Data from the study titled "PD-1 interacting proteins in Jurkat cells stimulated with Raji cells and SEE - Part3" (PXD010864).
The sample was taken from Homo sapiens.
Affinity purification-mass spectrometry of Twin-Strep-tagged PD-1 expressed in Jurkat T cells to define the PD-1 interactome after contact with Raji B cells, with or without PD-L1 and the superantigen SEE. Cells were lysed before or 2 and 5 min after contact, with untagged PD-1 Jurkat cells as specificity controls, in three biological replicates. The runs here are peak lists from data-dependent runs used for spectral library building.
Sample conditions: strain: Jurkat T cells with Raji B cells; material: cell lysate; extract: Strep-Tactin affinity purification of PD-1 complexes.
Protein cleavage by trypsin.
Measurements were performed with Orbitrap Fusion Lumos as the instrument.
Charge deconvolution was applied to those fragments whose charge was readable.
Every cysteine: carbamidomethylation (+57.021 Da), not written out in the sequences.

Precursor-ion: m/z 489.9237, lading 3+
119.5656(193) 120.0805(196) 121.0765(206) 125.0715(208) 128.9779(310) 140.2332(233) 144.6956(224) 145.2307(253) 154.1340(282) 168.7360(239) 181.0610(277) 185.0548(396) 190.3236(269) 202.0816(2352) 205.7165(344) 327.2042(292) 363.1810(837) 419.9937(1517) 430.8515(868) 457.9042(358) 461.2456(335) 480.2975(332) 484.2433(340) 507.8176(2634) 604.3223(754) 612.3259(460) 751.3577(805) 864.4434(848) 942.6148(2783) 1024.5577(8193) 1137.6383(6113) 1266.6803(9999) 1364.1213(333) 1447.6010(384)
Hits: unknown
Observed mass: 1466.749 Da